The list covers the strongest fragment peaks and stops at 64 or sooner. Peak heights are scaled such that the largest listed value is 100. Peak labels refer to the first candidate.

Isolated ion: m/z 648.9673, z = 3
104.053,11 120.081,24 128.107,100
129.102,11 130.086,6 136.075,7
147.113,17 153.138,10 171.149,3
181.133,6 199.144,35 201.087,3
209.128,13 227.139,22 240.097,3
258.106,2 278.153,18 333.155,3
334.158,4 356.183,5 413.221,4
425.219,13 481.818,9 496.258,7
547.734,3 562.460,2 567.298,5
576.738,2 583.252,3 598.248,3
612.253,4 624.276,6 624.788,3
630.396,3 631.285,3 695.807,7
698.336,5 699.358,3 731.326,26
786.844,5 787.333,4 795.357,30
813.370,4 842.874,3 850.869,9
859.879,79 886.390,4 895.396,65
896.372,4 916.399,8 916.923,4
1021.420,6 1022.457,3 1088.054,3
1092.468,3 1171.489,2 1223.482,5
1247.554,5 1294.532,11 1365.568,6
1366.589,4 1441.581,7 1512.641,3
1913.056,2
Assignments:
m/z 147.113: y_1
m/z 278.153: y_2
m/z 425.219: y_3
m/z 496.258: y_4
m/z 567.298: y_5
m/z 698.336: y_6
m/z 813.370: y_7
m/z 631.285: y_10^2
m/z 695.807: y_11^2
m/z 731.326: y_12^2
m/z 795.357: y_13^2
m/z 859.879: y_14^2
m/z 895.396: y_15^2
m/z 227.139: b_2
m/z 356.183: b_3
m/z 1247.554: b_10
m/z 624.276: b_10^2
m/z 129.102: y_1-H2O
m/z 130.086: y_1-NH3
m/z 786.844: y_13-NH3^2
m/z 850.869: y_14-H2O^2
m/z 886.390: y_15-H2O^2
m/z 209.128: b_2-H2O
m/z 128.107: a_1
m/z 199.144: a_2
m/z 201.087: int(AE)
m/z 240.097: int(EQ-H2O)
m/z 258.106: int(EQ)
m/z 104.053: Imm-M
m/z 120.081: Imm-F
m/z 136.075: Imm-Y
Hits:
#1 [+42.0106]-LAEQAERYEDMAAFMK 0.99
Modified residues: acetylation on the N-terminus; Monoisotopic mass: 1943.8757 Da; Precursor error: +2.2 ppm; Protein match: 14-3-3 protein sigma (SFN, P31947); Protein positions: 12-27; Taxon: Homo sapiens; Neutral mass: 1943.880 Da; Stretches of unproven order: R7-E9

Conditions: Species sampled: Homo sapiens. The digestion used trypsin. Fragment ions were generated by HCD.